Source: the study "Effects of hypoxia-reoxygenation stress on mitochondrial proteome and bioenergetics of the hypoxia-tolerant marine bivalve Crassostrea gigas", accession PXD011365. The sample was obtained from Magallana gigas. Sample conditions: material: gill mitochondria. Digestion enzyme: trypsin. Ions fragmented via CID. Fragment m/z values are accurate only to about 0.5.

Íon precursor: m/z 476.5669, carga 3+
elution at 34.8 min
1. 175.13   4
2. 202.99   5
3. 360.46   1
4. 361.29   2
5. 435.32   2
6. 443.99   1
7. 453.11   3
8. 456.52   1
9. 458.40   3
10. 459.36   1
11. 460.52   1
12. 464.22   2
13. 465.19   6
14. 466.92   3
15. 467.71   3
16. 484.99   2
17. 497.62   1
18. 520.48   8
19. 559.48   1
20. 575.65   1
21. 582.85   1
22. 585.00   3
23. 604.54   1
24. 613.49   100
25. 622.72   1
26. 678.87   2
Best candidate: AMGEAVQMIHQGR
ID confidence: firm, 99%
Formula: C58H98N20O18S2 | Theoretical neutral mass: 1426.6809 Da | Bond coverage: 4 of 12 | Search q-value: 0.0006 | Neutral mass: 1426.679 Da | Residues the ladder does not order: A1-M2, A5-V6, Q7-R13
Assignments: y7++ at 435.32; y9++ at 520.48; y10++ at 585.00; y11++ at 613.49